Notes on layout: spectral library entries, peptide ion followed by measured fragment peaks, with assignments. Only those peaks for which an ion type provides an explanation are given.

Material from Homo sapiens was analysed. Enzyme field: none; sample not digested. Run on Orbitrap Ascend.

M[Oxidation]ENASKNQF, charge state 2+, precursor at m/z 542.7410
120.081 65 immonium F
249.091 66 a2
259.075 44 b2-H2O
277.085 60 b2
391.130 66 b3
460.202 45 b8(2+)
510.743 100 prec-CH4SO(2+)
623.319 52 y5
694.355 67 y6
791.339 55 b7
808.392 76 y7
Probability: 0.99

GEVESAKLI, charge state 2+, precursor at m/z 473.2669
132.102 19 y1
159.077 86 a2
187.072 74 b2
189.087 37 internal ES-CO
200.140 29 internal AK
201.124 43 internal EV-CO
217.082 42 internal ES
229.118 41 internal EV
245.186 15 y2
286.140 19 b3
287.172 22 internal SAK
288.119 12 internal ESA
373.281 30 y3
400.256 55 internal SAKL
416.214 20 internal ESAK
444.319 19 y4
531.351 96 y5
573.251 13 b6
642.383 48 y6-H2O
660.393 100 y6
741.452 18 y7-H2O
759.462 90 y7
796.420 14 b8-H2O
814.432 54 b8
Probability: 0.99

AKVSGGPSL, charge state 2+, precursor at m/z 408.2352
132.102 40 y1
157.098 7 internal PS-CO
185.093 9 internal PS
200.140 37 b2
201.124 10 y2-H2O
219.134 24 y2
281.197 13 b3-H2O
298.176 12 y3-H2O
299.136 10 internal SGGP
299.208 17 b3
316.187 35 y3
373.209 8 y4
386.241 10 b4
482.272 8 b6-H2O
499.252 9 y6-H2O
500.283 100 b6
616.333 8 y7
656.376 12 a8
666.357 39 b8-H2O
684.368 71 b8
815.464 13 prec
Probability: 0.99